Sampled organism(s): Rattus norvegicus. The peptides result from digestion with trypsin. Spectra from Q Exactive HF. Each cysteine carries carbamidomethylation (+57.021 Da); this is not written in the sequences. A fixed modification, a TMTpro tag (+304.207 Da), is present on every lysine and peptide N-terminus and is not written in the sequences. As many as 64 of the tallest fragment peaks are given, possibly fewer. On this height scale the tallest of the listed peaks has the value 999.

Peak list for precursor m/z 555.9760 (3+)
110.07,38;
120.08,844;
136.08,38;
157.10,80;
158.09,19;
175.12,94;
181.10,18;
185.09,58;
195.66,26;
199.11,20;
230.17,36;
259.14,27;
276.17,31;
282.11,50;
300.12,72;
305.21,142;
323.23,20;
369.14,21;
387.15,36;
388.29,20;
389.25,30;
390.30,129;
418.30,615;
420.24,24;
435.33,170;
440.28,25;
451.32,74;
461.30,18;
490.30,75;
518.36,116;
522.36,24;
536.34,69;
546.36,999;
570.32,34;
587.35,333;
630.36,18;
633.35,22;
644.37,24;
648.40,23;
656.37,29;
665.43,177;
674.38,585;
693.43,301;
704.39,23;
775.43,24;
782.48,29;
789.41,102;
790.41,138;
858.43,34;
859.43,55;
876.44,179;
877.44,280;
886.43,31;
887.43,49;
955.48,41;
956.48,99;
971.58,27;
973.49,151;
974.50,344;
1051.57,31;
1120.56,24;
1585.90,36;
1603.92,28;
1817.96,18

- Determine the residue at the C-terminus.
  The residue is arginine (R).

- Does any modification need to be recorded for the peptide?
  None to report.

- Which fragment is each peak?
  y1 (175.12), y2 (276.17), y3 (389.25), y4 (490.30), y5 (587.35), y6 (674.38), y7 (789.41), y8 (876.44), y9 (973.49), y10 (1120.56), b1 (418.30), b2 (546.36), b3 (693.43), y1-17 (158.09), y2-17 (259.14), y5-17 (570.32), y6-18 (656.37), y8-18 (858.43), y9-18 (955.48), a1 (390.30), a2 (518.36), a3 (665.43), int PS-28 (157.10), int PT-18 (181.10), int PS (185.09), int PT (199.11), int PSD-18 (282.11), int PSD (300.12), int PSDS (387.15), imm. F (120.08), cleaved tag (305.21)

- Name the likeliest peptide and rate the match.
  * LQFPSDSPTLTR, 99%

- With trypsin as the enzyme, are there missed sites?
  None.

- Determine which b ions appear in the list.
  b1, b2 and b3.